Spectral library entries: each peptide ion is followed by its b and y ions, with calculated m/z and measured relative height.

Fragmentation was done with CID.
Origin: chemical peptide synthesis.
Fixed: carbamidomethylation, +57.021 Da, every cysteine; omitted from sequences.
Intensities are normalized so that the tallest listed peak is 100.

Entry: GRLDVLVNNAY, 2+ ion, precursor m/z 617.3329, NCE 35
182.081	3	y1+
214.130	1	b2+
253.118	3	y2+
327.214	1	b3+
367.161	2	y3+
377.235	1	b7++
434.256	1	b8++
442.241	3	b4+
481.204	20	y4+
491.277	5	b9++
526.796	100	b10++
541.309	10	b5+
580.273	8	y5+
588.822	1	y10++
654.393	13	b6+
693.357	9	y6+
753.462	40	b7+
792.425	2	y7+
867.505	7	b8+
907.452	1	y8+
981.548	7	b9+
1020.536	1	y9+
1052.585	10	b10+

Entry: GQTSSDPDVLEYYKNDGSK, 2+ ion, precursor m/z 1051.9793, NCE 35
374.167	1	b4+
406.193	1	y4+
461.199	1	b5+
520.236	2	y5+
552.254	1	y9++
576.226	7	b6+
648.331	7	y6+
658.330	1	y11++
673.279	1	b7+
764.370	23	y13++
788.306	3	b8+
792.365	1	b14++
811.394	12	y7+
821.883	3	y14++
849.386	1	b15++
865.399	4	y15++
887.374	8	b9+
906.900	1	b16++
908.915	7	y16++
959.439	12	y17++
974.458	19	y8+
978.927	2	b18++
1000.458	5	b10+
1023.469	1	y18++
1103.500	13	y9+
1129.501	5	b11+
1216.584	20	y10+
1292.564	4	b12+
1315.653	16	y11+
1430.680	2	y12+
1455.627	3	b13+
1527.733	100	y13+
1583.722	1	b14+
1642.760	5	y14+
1697.765	1	b15+
1729.792	4	y15+
1812.792	13	b16+
1816.824	2	y16+
1869.814	1	b17+
1917.871	1	y17+
1956.846	1	b18+

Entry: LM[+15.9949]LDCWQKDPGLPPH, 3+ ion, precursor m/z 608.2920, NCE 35
232.137	1	y4++
253.130	8	y2+
261.127	20	b2+
309.174	17	y6++
350.182	44	y3+
366.687	1	y7++
374.211	9	b3+
430.735	9	y8++
463.266	6	y4+
489.238	13	b4+
520.288	25	y5+
546.254	7	b8++
587.804	24	y10++
617.341	54	y6+
649.268	2	b5+
652.294	3	b10++
667.819	6	y11++
680.805	3	b11++
725.333	18	y12++
732.367	6	y7+
737.347	29	b12++
781.875	100	y13++
785.873	3	b13++
834.400	11	b14++
835.348	8	b6+
855.392	17	y14++
860.462	4	y8+
963.406	10	b7+
988.521	2	y9+
1091.501	1	b8+
1174.600	1	y10+
1206.528	6	b9+
1360.602	1	b11+

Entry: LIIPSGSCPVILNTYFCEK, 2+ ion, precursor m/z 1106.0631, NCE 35
340.259	1	b3+
436.186	1	y3+
437.312	1	b4+
524.344	1	b5+
581.366	1	b6+
583.254	2	y4+
594.292	1	y9++
668.398	1	b7+
692.352	1	y11++
746.318	2	y5+
828.428	2	b8+
844.395	1	y14++
847.365	2	y6+
925.481	1	b9+
936.437	100	y16++
961.408	6	y7+
992.979	21	y17++
1024.550	2	b10+
1049.521	1	y18++
1074.492	10	y8+
1137.634	3	b11+
1187.577	5	y9+
1250.718	2	b12+
1286.645	1	y10+
1364.761	1	b13+
1383.698	12	y11+
1465.808	1	b14+
1543.728	3	y12+
1628.872	1	b15+
1630.760	2	y13+
1687.782	1	y14+
1774.814	1	y15+
1775.940	1	b16+
1871.867	5	y16+
1935.971	1	b17+
1984.951	1	y17+

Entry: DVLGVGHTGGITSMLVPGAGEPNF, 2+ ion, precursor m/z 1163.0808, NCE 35
328.187	1	b3+
377.182	4	y3+
385.208	1	b4+
484.277	1	b5+
506.225	1	y4+
541.298	1	b6+
554.293	1	b12++
563.246	1	y5+
634.283	1	y6+
663.330	1	b14++
678.357	1	b7+
691.305	1	y7+
769.406	1	b16++
779.405	1	b8+
788.357	98	y8+
836.426	1	b9+
846.443	1	b18++
887.426	9	y9+
893.448	1	b10+
910.472	1	b20++
921.446	1	y19++
970.980	1	y20++
999.491	1	y21++
1000.510	2	y10+
1006.532	3	b11+
1023.520	1	b22++
1056.033	1	y22++
1080.541	2	b23++
1105.567	2	y23++
1107.579	2	b12+
1131.550	2	y11+
1194.611	1	b13+
1218.582	1	y12+
1319.630	1	y13+
1325.652	2	b14+
1432.714	1	y14+
1438.736	10	b15+
1489.736	1	y15+
1537.804	100	b16+
1546.757	1	y16+
1634.857	1	b17+
1647.805	1	y17+
1691.879	1	b18+
1762.916	3	b19+
1784.864	1	y18+
1819.937	1	b20+
1841.885	1	y19+
1940.953	1	y20+
1948.980	6	b21+

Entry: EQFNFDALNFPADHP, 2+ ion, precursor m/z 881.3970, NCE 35
253.130	1	y2+
258.108	1	b2+
368.156	2	y3+
399.182	1	y7++
405.177	1	b3+
439.194	5	y4+
519.220	2	b4+
536.246	100	y5+
622.291	1	y11++
666.288	7	b5+
679.312	2	y12++
683.315	51	y6+
752.846	10	y13++
781.315	7	b6+
797.358	55	y7+
823.865	14	b14++
852.352	6	b7+
910.442	31	y8+
965.436	13	b8+
981.479	22	y9+
1079.479	14	b9+
1096.506	39	y10+
1226.548	31	b10+
1243.574	14	y11+
1323.600	1	b11+
1357.617	8	y12+
1394.638	1	b12+
1504.686	7	y13+
1509.664	1	b13+
1646.723	1	b14+

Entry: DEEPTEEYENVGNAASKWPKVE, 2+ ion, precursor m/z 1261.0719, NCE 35
374.119	1	b3+
375.224	2	y3+
471.172	1	b4+
472.277	36	y4+
572.220	4	b5+
643.349	1	y12++
658.356	24	y5+
700.370	1	y13++
701.262	4	b6+
764.891	2	y14++
786.451	9	y6+
830.305	7	b7+
846.423	7	y15++
873.483	15	y7+
910.944	8	y16++
932.398	2	b17++
944.520	16	y8+
975.466	10	y17++
993.368	7	b8+
1015.557	15	y9+
1025.437	3	b18++
1025.990	3	y18++
1073.964	15	b19++
1074.516	100	y19++
1122.411	10	b9+
1129.600	32	y10+
1138.011	4	b20++
1139.037	29	y20++
1186.621	82	y11+
1187.545	76	b21++
1203.558	94	y21++
1236.454	6	b10+
1285.690	13	y12+
1335.522	21	b11+
1392.544	2	b12+
1399.733	27	y13+
1506.587	4	b13+
1528.775	19	y14+
1577.624	8	b14+
1648.661	6	b15+
1691.839	22	y15+
1735.693	4	b16+
1820.881	11	y16+
1863.788	6	b17+
1949.924	3	y17+

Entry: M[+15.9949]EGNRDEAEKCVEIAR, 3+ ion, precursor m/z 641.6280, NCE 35
180.124	1	y3++
246.156	4	y2+
277.085	1	b2+
294.179	1	y5++
302.629	1	b5++
334.107	1	b3+
359.240	15	y3+
360.142	4	b6++
374.195	9	y6++
424.664	2	b7++
438.242	23	y7++
448.150	1	b4+
460.182	2	b8++
488.283	35	y4+
502.763	4	y8++
524.704	5	b9++
538.282	27	y9++
587.351	49	y5+
588.751	22	b10++
602.803	27	y10++
604.251	3	b5+
660.317	4	y11++
668.766	15	b11++
718.301	4	b12++
719.278	33	b6+
738.367	2	y12++
747.382	100	y6+
782.822	7	b13++
795.389	4	y13++
823.899	26	y14++
839.364	3	b14++
848.320	17	b7+
874.883	2	b15++
875.477	18	y7+
888.421	5	y15++
919.357	14	b8+
1004.519	4	y8+
1048.400	39	b9+
1075.556	1	y9+
1176.495	7	b10+
1204.599	1	y10+
1319.626	1	y11+

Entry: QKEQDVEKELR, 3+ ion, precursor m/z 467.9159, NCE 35
129.084	1	b2++
175.119	3	y1+
193.605	1	b3++
209.126	1	y3++
257.161	1	b2+
273.174	9	y4++
288.203	11	y2+
315.148	1	b5++
337.695	5	y5++
386.203	1	b3+
387.229	100	y6++
417.246	17	y3+
429.204	2	b7++
444.743	12	y7++
493.251	1	b8++
508.772	15	y8++
514.262	1	b4+
545.341	16	y4+
557.772	1	b9++
573.293	37	y9++
614.314	3	b10++
629.289	4	b5+
637.341	3	y10++
674.383	11	y5+
728.357	1	b6+
773.452	1	y6+
857.400	1	b7+
888.479	1	y7+
985.495	1	b8+
1016.537	1	y8+

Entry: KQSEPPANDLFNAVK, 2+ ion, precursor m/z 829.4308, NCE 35
246.181	1	y2+
257.161	2	b2+
317.218	1	y3+
344.193	1	b3+
431.261	2	y4+
460.745	1	y8++
473.235	18	b4+
496.264	1	y9++
544.790	1	y10++
570.288	1	b5+
578.330	4	y5+
593.317	19	y11++
657.838	1	y12++
667.341	1	b6+
671.325	1	b12++
691.414	13	y6+
701.354	1	y13++
706.844	6	b13++
738.378	3	b7+
756.378	8	b14++
765.383	6	y14++
806.441	4	y7+
852.421	2	b8+
920.484	4	y8+
967.448	10	b9+
991.521	2	y9+
1080.532	3	b10+
1088.573	10	y10+
1185.626	100	y11+
1227.600	3	b11+
1314.669	4	y12+
1341.643	2	b12+
1401.701	15	y13+
1412.680	4	b13+
1511.749	4	b14+
1529.759	1	y14+